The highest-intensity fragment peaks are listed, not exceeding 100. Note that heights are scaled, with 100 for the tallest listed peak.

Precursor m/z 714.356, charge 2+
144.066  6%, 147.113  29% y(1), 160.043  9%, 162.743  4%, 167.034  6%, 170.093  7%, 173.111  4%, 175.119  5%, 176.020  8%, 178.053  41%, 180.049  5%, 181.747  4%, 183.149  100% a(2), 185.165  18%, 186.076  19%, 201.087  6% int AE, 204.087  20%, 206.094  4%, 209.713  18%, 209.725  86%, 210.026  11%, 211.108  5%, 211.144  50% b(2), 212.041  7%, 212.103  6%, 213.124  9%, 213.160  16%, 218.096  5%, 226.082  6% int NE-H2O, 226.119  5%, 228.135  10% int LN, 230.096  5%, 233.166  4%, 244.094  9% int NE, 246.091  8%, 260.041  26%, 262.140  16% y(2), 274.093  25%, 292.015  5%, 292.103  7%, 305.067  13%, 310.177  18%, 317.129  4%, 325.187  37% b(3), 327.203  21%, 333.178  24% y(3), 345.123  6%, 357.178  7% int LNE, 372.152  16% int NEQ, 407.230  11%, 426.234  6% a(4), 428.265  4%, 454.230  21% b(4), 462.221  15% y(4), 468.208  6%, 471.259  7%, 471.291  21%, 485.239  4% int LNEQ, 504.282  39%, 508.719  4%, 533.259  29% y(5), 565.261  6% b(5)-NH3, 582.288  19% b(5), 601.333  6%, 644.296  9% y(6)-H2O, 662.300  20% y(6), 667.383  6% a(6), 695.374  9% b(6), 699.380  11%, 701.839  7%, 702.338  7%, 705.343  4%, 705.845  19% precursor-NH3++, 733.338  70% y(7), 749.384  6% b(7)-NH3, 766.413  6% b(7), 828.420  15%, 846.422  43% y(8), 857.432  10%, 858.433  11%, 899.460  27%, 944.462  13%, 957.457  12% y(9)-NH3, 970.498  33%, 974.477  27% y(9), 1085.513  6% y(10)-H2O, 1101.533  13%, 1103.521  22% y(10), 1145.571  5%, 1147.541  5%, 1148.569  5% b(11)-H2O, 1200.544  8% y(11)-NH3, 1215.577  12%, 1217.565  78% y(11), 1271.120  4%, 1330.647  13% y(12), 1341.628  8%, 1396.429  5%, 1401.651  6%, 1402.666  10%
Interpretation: PLNEQIAEAEADK 99%
PTMs: none
Formula: C60H98N16O24
Theoretical neutral mass: 1426.6940 Da
Explained intensity: 50%
Organism: Mus musculus
Measured neutral mass: 1426.697 Da

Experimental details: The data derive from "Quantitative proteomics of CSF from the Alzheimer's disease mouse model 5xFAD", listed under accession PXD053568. Organism: Mus musculus. Experimental condition: material: cerebrospinal fluid. Digestion was done with trypsin. Instrument = Q Exactive HF; fragmentation = HCD.